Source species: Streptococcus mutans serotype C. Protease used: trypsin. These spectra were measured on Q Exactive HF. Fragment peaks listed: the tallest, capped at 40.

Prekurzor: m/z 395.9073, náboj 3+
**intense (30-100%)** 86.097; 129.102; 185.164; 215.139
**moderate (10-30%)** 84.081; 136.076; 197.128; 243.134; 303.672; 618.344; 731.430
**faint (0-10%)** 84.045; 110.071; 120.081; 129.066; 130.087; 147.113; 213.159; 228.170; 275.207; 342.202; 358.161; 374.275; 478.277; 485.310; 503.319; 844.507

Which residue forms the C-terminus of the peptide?
Lysine, symbol K.

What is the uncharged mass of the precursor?
Using (m/z − 1.00728) × 3, the mass is 1184.700 Da.

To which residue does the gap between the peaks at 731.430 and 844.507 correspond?
Delta = 113.077; match: leucine or isoleucine (L/I) (residue mass 113.084).

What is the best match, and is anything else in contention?
VIEILDEVKK
ID confidence: high, 99%

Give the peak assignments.
y1 +K at 147.113, y2 +K at 275.207, y3 +V at 374.275, y4 +E at 503.319, y5 +D at 618.344, y6 +L at 731.430, y7 +I at 844.507, b2 +VI at 213.159, b3 +E at 342.202, y1-H2O at 129.102, y1-NH3 at 130.087, y4-H2O at 485.310, y8-H2O++ at 478.277, a2 at 185.164, internal IE-CO at 215.139, internal VK at 228.170, internal IE at 243.134, internal LDE at 358.161, immonium E-H2O at 84.045, immonium K-NH3 at 84.081, immonium L/I at 86.097

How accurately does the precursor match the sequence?
The deviation from the calculated m/z of 395.9078 is -1.3 ppm.